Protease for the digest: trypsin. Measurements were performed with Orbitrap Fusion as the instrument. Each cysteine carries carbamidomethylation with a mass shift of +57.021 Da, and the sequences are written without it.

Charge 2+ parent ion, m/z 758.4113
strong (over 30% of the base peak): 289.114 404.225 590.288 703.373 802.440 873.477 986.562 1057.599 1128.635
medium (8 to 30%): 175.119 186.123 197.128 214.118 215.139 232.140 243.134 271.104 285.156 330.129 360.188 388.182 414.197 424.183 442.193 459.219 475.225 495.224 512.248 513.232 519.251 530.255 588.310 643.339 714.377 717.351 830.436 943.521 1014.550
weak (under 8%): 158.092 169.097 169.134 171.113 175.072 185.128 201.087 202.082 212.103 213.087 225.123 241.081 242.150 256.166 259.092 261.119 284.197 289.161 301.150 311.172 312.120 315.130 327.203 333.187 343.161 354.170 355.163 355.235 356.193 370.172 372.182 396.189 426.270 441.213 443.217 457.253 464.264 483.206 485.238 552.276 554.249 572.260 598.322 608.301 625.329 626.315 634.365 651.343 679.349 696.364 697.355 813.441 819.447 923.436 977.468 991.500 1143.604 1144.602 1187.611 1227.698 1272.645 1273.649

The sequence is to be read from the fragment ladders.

For precursor m/z 758.4113 and charge 2+: neutral mass 1514.808 Da.

y ladder as read from the C-terminus, with water plus a proton (19.018) as the base:
y1 175.119: +156.101 = R
y2 232.140: +57.021 = G
y3 333.187: +101.047 = T
y4 404.225: +71.038 = A
y5 519.251: +115.026 = D
y6 590.288: +71.037 = A
y7 703.373: +113.085 = L/I
y8 802.440: +99.067 = V
y9 873.477: +71.037 = A
y10 986.562: +113.085 = L/I
y11 1057.599: +71.037 = A
y12 1128.635: +71.036 = A
y13 1227.698: +99.063 = V
From: last y ion; to: whole peptide (MH+); difference: 288.12 = perhaps C(+57.02) + K (order unknown)

b ions: N-terminus first, starting mass one proton (1.007):
b2 175.072: +174.065 = possibly S + S
b3 289.114: +114.042 = N
b4 388.182: +99.068 = V
b5 459.219: +71.037 = A
b6 530.255: +71.036 = A
b7 643.339: +113.084 = L/I
b8 714.377: +71.038 = A
b9 813.441: +99.064 = V

So far the sequence reads <gap 174.065>NVAALAVLADATGR, with masses in place of the unread parts. L stands for leucine or isoleucine, which have the same mass.

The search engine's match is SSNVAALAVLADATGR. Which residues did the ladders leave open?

SS weighs 174.064, for the gap of 174.065.
Whole peptide: calculated 1514.805 Da, measured 1514.808.

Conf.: 99%
Matched peaks: 158.092: y1-NH3; 171.113: int(VA); 175.072: b2; 175.119: y1; 185.128: int(AL); 186.123: int(NV-CO); 202.082: int(SN); 214.118: int(NV); 232.140: y2; 242.150: int(VAA); 256.166: int(AAL); 261.119: a3; 271.104: b3-H2O; 284.197: int(LAV); 285.156: int(NVA); 289.114: b3; 301.150: int(SNV); 327.203: int(AALA); 333.187: y3; 355.235: int(VAAL); 356.193: int(NVAA); 360.188: a4; 370.172: b4-H2O; 388.182: b4; 404.225: y4; 441.213: b5-H2O; 442.193: b5-NH3; 459.219: b5; 512.248: b6-H2O; 513.232: b6-NH3; 519.251: y5; 530.255: b6; 590.288: y6; 625.329: b7-H2O; 626.315: b7-NH3; 643.339: b7; 696.364: b8-H2O; 697.355: b8-NH3; 703.373: y7; 714.377: b8; 802.440: y8; 813.441: b9; 873.477: y9; 986.562: y10; 1057.599: y11; 1128.635: y12; 1227.698: y13